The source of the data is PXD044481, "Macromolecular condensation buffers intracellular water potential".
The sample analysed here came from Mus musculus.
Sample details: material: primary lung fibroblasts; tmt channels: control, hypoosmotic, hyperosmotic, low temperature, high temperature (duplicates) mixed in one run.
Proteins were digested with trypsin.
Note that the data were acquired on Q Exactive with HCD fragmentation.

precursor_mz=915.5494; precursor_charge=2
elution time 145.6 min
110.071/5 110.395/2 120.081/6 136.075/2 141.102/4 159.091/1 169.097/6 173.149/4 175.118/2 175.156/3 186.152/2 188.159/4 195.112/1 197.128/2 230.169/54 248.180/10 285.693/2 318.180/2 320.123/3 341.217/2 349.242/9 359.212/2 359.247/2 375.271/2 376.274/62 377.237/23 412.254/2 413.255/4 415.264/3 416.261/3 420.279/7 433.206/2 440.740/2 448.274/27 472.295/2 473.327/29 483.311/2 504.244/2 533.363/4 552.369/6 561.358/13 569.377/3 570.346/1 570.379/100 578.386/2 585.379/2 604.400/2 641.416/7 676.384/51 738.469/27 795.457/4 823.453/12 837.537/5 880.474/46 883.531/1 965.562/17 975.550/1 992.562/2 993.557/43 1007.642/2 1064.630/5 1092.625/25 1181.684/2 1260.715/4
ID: [TMT6plex]-FALDFGLVPAPPK[TMT6plex] [0.99]
Modifications: a TMT 6/10/11-plex tag on the N-terminus and a TMT 6/10/11-plex tag on K13; Molecular formula: C84[13C]8H142N16[15N]2O20; Intensity explained: 89%; Cleavages seen: 12 of 12; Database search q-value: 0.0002; Protein's organism: Mus musculus
Fragment ions: y3 570.379, y1 376.274, tag ion 230.169, b4 676.384, b6 880.474, b7 993.557, y2 473.327, b2 448.274, y5 738.469, b8 1092.625, b1 377.237, a7 965.562, b3 561.358, b5 823.453, a1 349.242, y4 641.416, a2 420.279, internal-PA 169.097, imm F 120.081, y3-H2O 552.369, y6 837.537, a8 1064.630, b10 1260.715, internal-PA-CO 141.102, a3 533.363, a5 795.457, internal-DFG 320.123, internal-LDFG 433.206, internal-FGL 318.180, internal-VP 197.128, y1-NH3 359.247, y8 1007.642, internal-PP 195.112, b7-H2O 975.550